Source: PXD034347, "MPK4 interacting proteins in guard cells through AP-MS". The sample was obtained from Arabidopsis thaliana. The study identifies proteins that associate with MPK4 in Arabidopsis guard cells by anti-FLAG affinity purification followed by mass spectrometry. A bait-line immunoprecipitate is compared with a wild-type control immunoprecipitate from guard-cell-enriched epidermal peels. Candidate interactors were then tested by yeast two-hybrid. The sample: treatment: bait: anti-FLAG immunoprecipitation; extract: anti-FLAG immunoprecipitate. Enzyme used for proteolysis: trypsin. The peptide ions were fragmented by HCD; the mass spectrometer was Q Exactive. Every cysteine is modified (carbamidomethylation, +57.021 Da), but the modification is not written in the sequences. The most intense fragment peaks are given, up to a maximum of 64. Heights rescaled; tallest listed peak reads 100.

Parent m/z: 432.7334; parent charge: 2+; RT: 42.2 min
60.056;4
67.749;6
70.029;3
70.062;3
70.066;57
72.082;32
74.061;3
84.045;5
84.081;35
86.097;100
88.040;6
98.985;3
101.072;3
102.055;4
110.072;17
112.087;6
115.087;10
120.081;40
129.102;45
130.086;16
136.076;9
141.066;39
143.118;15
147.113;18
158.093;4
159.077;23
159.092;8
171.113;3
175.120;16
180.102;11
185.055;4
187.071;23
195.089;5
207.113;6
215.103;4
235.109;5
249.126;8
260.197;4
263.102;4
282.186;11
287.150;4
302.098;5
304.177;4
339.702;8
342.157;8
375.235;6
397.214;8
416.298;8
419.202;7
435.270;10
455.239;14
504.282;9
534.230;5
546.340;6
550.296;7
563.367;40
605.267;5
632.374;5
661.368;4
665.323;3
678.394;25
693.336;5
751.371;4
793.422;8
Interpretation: ADDFRLK 95%; or ADDFRIK 5%
The sequence fits with Ile and with Leu.
Mods: none; Formula: C38H61N11O12; Theoretical neutral mass: 863.4501 Da; Precursor mass error: +2.5 ppm; Matched intensity: 56%; Cleavages seen: 6 of 6; From protein: Keratin, type I cytoskeletal 10 (KRT10, P13645); Residues: 231-237; Organism: Homo sapiens; Precursor neutral mass: 863.452 Da; Specificity: one end was not made by the enzyme; Residues whose order the peaks leave open: none
Annotation (best match):
immonium K-NH3 84.081
immonium L/I 86.097
immonium D 88.040
immonium R-NH3 112.087
immonium F 120.081
y1-H2O 129.102
y1-NH3 130.086
y1 147.113
a2 159.077
b2 187.071
int DF-CO 235.109
y2 260.197
int DF 263.102
y4 2+ 282.186
b3 302.098
int FR 304.177
y5 2+ 339.702
y6 2+ 397.214
y3 416.298
int DFR 419.202
int DDFR 534.230
y4-NH3 546.340
y4 563.367
b5 605.267
y5-NH3 661.368
y5 678.394
y6 793.422